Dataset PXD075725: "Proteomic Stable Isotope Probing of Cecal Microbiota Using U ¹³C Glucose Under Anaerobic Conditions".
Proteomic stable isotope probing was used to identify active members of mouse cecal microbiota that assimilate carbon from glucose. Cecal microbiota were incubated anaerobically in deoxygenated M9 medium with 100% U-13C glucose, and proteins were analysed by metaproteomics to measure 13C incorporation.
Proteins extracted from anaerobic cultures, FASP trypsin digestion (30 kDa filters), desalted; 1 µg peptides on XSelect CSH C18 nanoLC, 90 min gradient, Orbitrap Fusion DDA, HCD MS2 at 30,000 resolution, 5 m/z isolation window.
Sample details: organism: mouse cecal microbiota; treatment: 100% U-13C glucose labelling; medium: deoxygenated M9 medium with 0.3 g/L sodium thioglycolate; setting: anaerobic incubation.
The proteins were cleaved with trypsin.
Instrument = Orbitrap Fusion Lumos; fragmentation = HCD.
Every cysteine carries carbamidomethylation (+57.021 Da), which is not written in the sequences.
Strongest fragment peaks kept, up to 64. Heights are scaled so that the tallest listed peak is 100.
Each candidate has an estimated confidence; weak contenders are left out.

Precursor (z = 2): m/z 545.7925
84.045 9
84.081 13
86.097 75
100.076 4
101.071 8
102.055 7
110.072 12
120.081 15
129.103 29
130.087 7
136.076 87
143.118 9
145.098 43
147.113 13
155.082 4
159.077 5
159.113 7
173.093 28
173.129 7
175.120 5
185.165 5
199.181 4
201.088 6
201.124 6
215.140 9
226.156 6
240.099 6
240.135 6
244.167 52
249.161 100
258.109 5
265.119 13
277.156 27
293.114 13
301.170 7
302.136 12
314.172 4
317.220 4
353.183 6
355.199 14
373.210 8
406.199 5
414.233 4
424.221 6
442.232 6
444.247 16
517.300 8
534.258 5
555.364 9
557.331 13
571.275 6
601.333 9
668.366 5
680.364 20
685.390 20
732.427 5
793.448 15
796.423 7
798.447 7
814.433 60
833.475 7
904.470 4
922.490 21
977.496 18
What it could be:
* LYEQLAEPK (very strong)
Theoretical neutral mass: 1089.5706 Da; Error: -0.2 ppm; Matched intensity: 70%; Bonds covered: 8 of 8; Order not fixed by the main ion series: none
What each peak is: {"249.161": "a(2)", "136.076": "imm Y", "86.097": "imm L/I", "814.433": "y(7)", "244.167": "y(2)", "129.103": "y(1)-H2O", "173.093": "int. AE-CO", "277.156": "b(2)", "685.390": "y(6)", "977.496": "y(8)", "444.247": "y(4)", "355.199": "y(3)-H2O", "557.331": "y(5)", "265.119": "int. YE-CO", "84.081": "imm K-NH3", "147.113": "y(1)", "293.114": "int. YE", "84.045": "imm E-H2O", "373.210": "y(3)", "101.071": "imm Q", "796.423": "y(7)-H2O", "102.055": "imm E", "130.087": "y(1)-NH3", "201.088": "int. AE", "226.156": "y(2)-H2O", "442.232": "int. EQLA", "240.099": "int. EQ-H2O", "668.366": "y(6)-NH3", "258.109": "int. EQ", "534.258": "b(4)", "406.199": "b(3)", "314.172": "int. LAE"}